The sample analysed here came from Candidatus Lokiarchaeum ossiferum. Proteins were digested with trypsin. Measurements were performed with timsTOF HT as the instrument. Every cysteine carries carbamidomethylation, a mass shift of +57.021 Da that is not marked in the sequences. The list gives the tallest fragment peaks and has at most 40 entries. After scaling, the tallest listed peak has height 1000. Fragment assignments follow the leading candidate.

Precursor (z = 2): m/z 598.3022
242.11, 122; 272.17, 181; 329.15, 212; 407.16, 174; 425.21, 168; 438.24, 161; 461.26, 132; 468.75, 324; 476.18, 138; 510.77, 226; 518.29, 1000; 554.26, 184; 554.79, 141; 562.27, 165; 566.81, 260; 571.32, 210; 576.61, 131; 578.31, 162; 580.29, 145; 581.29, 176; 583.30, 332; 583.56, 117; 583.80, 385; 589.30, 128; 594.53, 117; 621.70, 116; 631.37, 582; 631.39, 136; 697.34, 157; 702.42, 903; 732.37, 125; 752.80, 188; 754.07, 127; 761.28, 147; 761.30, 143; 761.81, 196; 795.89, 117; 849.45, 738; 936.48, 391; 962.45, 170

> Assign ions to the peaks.
242.11 → b3-H2O
329.15 → b4-H2O
407.16 → int. TSM(ox)A
461.26 → y4
468.75 → y9^2
476.18 → b5-H2O
518.29 → y5
554.26 → y11-NH3^2
589.30 → p-H2O^2
631.37 → y6
702.42 → y7
849.45 → y8
936.48 → y9

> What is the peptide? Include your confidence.
* ASTSM(ox)AIGSNIK | confident, 99%

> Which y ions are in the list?
y4, y5, y6, y7, y8 and y9.